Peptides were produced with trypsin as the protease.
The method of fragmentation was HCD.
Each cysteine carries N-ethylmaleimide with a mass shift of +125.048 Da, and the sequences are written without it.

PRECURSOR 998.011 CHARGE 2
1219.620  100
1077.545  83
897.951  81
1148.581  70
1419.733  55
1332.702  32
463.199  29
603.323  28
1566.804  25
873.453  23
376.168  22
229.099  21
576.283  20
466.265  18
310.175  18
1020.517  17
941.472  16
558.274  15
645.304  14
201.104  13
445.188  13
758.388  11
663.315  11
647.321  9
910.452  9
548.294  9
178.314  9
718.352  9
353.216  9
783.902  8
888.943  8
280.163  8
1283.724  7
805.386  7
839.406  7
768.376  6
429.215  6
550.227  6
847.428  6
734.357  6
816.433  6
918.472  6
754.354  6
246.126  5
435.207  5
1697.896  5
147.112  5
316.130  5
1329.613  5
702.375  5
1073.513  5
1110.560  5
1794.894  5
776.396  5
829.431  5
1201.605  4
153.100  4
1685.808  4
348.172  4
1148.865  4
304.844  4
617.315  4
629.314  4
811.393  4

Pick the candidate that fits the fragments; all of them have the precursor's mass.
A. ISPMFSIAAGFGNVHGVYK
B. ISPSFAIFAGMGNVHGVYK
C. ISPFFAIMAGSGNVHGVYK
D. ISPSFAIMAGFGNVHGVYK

A, sequence ISPMFSIAAGFGNVHGVYK.

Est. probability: 99%
What each peak is: y1+ +K = 147.112; y2+ +Y = 310.175; y4+ +GV = 466.265; y5+ +H = 603.323; y7+ +NV = 816.433; y8+ +G = 873.453; y9+ +F = 1020.517; y10+ +G = 1077.545; y11+ +A = 1148.581; y12+ +A = 1219.620; y13+ +I = 1332.702; y14+ +S = 1419.733; y15+ +F = 1566.804; y15++ = 783.902; y17+ +PM = 1794.894; y17++ = 897.951; y18++ +S = 941.472; b4+ = 429.215; b5+ +F = 576.283; b6+ +S = 663.315; b7+ +I = 776.396; b8+ +A = 847.428; b9+ +A = 918.472; y17-H2O++ = 888.943; b3-H2O+ = 280.163; b5-H2O+ = 558.274; b6-H2O+ = 645.304; b7-H2O+ = 758.388; b8-H2O+ = 829.431; PM-CO internal = 201.104; PM internal = 229.099; SPM internal = 316.130; PMF internal = 376.168; SPMF internal = 463.199; PMFSIA internal = 647.321